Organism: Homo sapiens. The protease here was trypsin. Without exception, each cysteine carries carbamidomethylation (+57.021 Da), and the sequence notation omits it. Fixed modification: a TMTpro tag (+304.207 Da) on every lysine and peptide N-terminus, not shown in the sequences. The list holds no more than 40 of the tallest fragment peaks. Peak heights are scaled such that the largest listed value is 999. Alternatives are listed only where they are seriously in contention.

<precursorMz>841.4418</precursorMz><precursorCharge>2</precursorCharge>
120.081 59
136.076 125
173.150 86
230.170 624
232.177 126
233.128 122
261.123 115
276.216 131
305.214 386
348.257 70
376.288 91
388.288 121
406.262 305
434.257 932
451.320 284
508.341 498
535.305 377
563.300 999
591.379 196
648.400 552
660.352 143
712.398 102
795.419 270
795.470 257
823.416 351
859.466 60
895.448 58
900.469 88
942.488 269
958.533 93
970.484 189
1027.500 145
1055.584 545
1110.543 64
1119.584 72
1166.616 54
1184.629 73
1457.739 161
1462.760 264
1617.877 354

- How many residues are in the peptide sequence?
  Its length is 9 residues.

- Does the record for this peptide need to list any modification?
  Yes. On the peptide: oxidation on M7.

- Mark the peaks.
  451.32 y1 | 508.34 y2 | 712.40 y4 | 859.47 y5 | 1119.58 y7 | 434.26 b1 | 563.30 b2 | 660.35 b3 | 823.42 b4 | 970.48 b5 | 1027.50 b6 | 591.38 y3-CH4SO | 648.40 y4-CH4SO | 795.47 y5-CH4SO | 958.53 y6-CH4SO | 1055.58 y7-CH4SO | 1184.63 y8-CH4SO | 1110.54 b7-CH4SO | 406.26 a1 | 535.31 a2 | 795.42 a4 | 942.49 a5 | 233.13 int PY-CO | 261.12 int PY | 120.08 Imm-F | 136.08 Imm-Y | 305.21 cleaved tag

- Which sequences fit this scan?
  EEPYFGM[Oxidation]GK
Confidence in the match: high, 99%

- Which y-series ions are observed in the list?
  y1, y2, y4, y5 and y7.

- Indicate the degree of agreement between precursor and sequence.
  Theory gives m/z 841.4412; the error is then +0.7 ppm.

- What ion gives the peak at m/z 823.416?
  m/z 823.416 is due to b4, that is, the first 4 residues (EEPY), charge 1+.

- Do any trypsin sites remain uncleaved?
  The peptide contains none.